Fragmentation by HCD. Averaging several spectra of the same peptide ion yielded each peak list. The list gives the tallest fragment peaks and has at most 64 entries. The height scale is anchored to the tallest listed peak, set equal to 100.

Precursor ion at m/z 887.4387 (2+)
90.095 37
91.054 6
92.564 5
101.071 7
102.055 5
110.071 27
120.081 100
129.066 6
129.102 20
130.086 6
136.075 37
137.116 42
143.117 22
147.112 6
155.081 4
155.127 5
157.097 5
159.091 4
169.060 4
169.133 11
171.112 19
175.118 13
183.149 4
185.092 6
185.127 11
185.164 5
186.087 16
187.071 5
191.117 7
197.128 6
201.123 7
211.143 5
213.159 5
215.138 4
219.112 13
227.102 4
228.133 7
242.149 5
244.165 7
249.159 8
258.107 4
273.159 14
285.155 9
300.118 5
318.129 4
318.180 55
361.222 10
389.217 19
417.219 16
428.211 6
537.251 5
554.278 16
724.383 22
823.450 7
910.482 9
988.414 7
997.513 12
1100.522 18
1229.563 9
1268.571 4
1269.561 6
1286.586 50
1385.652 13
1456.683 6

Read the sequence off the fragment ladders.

At charge 2+, a precursor m/z of 887.4387 gives a neutral mass of 1772.863 Da.

y-ion series, C-terminus onward, starting at 19.018 (water plus a proton):
y1 175.118: +156.100 = R
y? 417.219: +242.101 = a gap consistent with N + Q
y? 554.278: +137.059 = H
y? 724.383: +170.105 = a gap consistent with A + V, or G + L/I
y? 823.450: +99.067 = V
y? 910.482: +87.032 = S
y? 997.513: +87.031 = S
y? 1100.522: +103.009 = C
y? 1229.563: +129.041 = E
y? 1286.586: +57.023 = G
y? 1385.652: +99.066 = V
y? 1456.683: +71.031 = A
From the last y ion up to MH+: 317.19 = a gap of unknown composition

From a start of one proton (1.007), the b ions read from the N-terminal end:
b2 171.112: +170.105 = a gap consistent with A + V, or G + L/I
b3 318.180: +147.068 = F
b4 389.217: +71.037 = A

Together the steps give [gap 170.105]FAVGECSSV[gap 170.105]H[gap 242.101]R, with each open stretch written as its mass.

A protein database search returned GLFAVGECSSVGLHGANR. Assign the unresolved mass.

Gap 170.105 -> GL (170.106)
Gap 170.105 -> GL (170.106)
Gap 242.101 -> GAN (242.102)
Its calculated mass is 1772.863 Da, and the precursor gives 1772.863.

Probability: 0.99
Fragment assignments:
- internal GA-CO, 101.071
- imm. E, 102.055
- imm. H, 110.071
- imm. F, 120.081
- internal GA, 129.066
- internal VG-CO, 129.102
- a2, 143.117
- internal VG, 157.097
- internal GE-H2O, 169.060
- b2, 171.112
- y1, 175.118
- internal AN, 186.087
- internal GE, 187.071
- internal FA-CO, 191.117
- internal FA, 219.112
- internal AVG, 228.133
- b3, 318.180
- a4, 361.222
- b4, 389.217
- y4, 417.219
- y5-NH3, 537.251
- y5, 554.278
- y7, 724.383
- y8, 823.450
- y9, 910.482
- y10, 997.513
- y11, 1100.522
- y12, 1229.563
- y13-H2O, 1268.571
- y13-NH3, 1269.561
- y13, 1286.586
- y14, 1385.652
- y15, 1456.683